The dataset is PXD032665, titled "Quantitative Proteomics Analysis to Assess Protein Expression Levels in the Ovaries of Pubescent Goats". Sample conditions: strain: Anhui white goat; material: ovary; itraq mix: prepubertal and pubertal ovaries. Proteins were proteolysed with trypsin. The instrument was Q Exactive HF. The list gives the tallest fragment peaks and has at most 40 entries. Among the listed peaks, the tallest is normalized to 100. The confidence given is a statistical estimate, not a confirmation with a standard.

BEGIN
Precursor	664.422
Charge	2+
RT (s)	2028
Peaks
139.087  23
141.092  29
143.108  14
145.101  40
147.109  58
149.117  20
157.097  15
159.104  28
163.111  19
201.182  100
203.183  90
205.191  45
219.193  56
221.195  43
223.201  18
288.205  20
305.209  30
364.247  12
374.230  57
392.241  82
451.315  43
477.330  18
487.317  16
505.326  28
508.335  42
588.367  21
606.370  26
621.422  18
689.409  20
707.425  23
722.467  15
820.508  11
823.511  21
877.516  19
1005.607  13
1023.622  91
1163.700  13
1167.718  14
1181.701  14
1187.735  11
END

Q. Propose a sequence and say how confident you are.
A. [iTRAQ8plex]-SLTTLGK[iTRAQ8plex], 0.99

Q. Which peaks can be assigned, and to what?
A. 451.315 = y1; 508.335 = y2; 621.422 = y3; 722.467 = y4; 823.511 = y5; 392.241 = b1; 505.326 = b2; 606.370 = b3; 707.425 = b4; 820.508 = b5; 877.516 = b6; 487.317 = b2-H2O; 588.367 = b3-H2O; 689.409 = b4-H2O; 364.247 = a1; 477.330 = a2; 305.209 = whole tag

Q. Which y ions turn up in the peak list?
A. y1, y2, y3, y4 and y5.

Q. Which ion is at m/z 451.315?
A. Peak at m/z 451.315, assigned y1: the last residue (K), charge 1+.

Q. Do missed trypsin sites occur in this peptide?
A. None present.

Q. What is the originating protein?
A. Telomerase associated protein 1 (TEP1, A0A452G8I5), residues 785 to 791; number of other genes with the same peptide: 5.